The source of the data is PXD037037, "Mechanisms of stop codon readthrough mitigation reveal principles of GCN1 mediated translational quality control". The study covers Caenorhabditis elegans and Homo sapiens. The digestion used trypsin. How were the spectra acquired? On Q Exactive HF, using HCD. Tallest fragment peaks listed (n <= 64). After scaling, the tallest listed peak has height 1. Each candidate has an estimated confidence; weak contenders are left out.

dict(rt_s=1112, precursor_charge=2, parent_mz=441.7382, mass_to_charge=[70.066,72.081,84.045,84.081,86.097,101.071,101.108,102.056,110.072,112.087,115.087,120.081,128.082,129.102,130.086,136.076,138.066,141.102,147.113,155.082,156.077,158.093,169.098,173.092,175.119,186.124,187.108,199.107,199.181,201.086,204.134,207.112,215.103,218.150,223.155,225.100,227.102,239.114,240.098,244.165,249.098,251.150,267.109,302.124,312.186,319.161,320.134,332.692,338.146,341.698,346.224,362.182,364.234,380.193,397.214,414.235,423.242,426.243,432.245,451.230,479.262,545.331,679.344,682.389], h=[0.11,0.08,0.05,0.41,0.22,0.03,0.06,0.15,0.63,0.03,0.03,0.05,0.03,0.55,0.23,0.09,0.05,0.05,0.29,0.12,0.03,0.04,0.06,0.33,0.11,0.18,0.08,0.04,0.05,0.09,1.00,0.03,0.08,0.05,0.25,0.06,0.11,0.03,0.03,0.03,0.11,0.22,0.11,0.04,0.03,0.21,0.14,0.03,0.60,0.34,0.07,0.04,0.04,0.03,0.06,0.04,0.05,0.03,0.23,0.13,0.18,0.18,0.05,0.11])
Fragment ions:
* 147.113 = y1
* 204.134 = y2
* 319.161 = y3
* 432.245 = y4
* 545.331 = y5
* 682.389 = y6
* 341.698 = y6++
* 201.086 = b2
* 338.146 = b3
* 451.230 = b4
* 679.344 = b6
* 129.102 = y1-H2O
* 130.086 = y1-NH3
* 186.124 = y2-H2O
* 187.108 = y2-NH3
* 414.235 = y4-H2O
* 332.692 = y6-H2O++
* 397.214 = y7-H2O++
* 320.134 = b3-H2O
* 173.092 = a2
* 223.155 = internal-HI-CO
* 239.114 = internal-EH-CO
* 249.098 = internal-EH-H2O
* 251.150 = internal-HI
* 267.109 = internal-EH
* 362.182 = internal-EHI-H2O
* 364.234 = internal-HIL
* 380.193 = internal-EHI
* 479.262 = internal-HILD
* 84.045 = E-H2O immonium
* 84.081 = K-NH3 immonium
* 86.097 = L/I immonium
* 101.108 = K immonium
* 102.056 = E immonium
* 110.072 = H immonium
Proposed sequence: AEHILDGK (99%)
Calculated monoisotopic mass: 881.4607 Da | Matched intensity: 82% | Cleavages seen: 6 of 7